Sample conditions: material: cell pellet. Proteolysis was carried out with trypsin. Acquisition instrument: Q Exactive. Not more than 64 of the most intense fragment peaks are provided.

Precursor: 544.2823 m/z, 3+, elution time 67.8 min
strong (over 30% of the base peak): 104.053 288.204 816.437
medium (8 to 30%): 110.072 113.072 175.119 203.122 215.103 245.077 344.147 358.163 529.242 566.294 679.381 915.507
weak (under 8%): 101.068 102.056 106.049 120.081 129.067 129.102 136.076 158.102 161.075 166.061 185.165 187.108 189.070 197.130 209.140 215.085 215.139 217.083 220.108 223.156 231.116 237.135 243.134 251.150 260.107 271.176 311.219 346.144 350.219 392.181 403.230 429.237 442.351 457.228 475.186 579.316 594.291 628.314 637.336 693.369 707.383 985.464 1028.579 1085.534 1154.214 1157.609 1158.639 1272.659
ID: AGMVDEIVHLYDIR, almost certain
Chemical formula: C72H115N19O22S; Theoretical neutral mass: 1629.8185 Da; Share of listed intensity explained: 88%; Backbone bonds with an ion: 11 of 13; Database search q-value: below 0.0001; Residues the ladder does not order: A1-G2, E6-I7
Peak assignments: 102.056 imm(E), 104.053 imm(M), 110.072 imm(H), 129.067 b(2)+, 136.076 imm(Y), 161.075 int. GM-CO, 175.119 y(1)+, 187.108 int. VD-CO, 189.070 int. GM, 203.122 int. MV-CO, 209.140 int. VH-CO, 215.103 int. VD, 215.139 int. EI-CO, 217.083 int. DE-CO, 223.156 int. HL-CO, 231.116 int. MV, 237.135 int. VH, 243.134 int. EI, 245.077 int. DE, 251.150 int. HL, 260.107 b(3)+, 271.176 y(2)-NH3+, 288.204 y(2)+, 344.147 int. VDE, 346.144 int. MVD, 350.219 int. IVH, 358.163 int. DEI, 392.181 int. LYD, 403.230 y(3)+, 457.228 int. VDEI, 475.186 int. MVDE, 529.242 int. HLYD, 566.294 y(4)+, 579.316 y(9)++, 628.314 y(10)-NH3++, 679.381 y(5)+, 816.437 y(6)+, 915.507 y(7)+, 1272.659 y(10)+